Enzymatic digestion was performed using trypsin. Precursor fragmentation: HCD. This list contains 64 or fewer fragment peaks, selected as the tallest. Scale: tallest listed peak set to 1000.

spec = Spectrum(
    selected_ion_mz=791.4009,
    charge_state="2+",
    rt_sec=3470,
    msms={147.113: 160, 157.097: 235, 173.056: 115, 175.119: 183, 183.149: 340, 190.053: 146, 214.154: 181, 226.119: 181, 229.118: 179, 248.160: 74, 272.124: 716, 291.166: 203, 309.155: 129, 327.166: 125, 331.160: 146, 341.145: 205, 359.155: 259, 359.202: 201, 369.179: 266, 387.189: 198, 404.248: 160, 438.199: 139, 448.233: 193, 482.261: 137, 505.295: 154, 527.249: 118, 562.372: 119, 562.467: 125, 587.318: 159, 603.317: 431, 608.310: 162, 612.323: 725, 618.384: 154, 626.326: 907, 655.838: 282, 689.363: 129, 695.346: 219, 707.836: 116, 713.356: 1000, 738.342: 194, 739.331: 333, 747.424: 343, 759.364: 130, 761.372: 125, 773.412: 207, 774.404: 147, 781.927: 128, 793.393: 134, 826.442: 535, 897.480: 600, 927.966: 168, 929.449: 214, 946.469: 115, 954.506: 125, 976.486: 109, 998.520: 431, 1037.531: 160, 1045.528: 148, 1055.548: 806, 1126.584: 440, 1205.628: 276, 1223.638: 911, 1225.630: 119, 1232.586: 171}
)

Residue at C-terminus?
Lysine (K).

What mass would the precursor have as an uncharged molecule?
The m/z less the proton mass (1.00728), all multiplied by 2, is 1580.787 Da.

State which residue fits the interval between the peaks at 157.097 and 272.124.
Measured gap 115.027 versus residue mass 115.027: a match to aspartate (D).

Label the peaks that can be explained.
147.113 y1+ +K, 248.160 y2+ +T, 626.326 y6+, 713.356 y7+ +S, 826.442 y8+ +L, 897.480 y9+ +A, 998.520 y10+ +T, 1055.548 y11+ +G, 1126.584 y12+ +A, 1223.638 y13+ +P, 612.323 y13++, 655.838 y14++ +S, 157.097 b1+ +[+43.0058]-L, 272.124 b2+ +D, 359.155 b3+ +S, 527.249 b5+ +PA, 608.310 y6-H2O+, 695.346 y7-H2O+, 1037.531 y11-H2O+, 1205.628 y13-H2O+, 603.317 y13-H2O++, 341.145 b3-H2O+, 438.199 b4-H2O+, 738.342 b8-H2O+, 331.160 a3+, 226.119 internal-PAG, 327.166 internal-PAGT

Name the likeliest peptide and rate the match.
[+43.0058]-LDSPAGTALSPSGHTK (99%)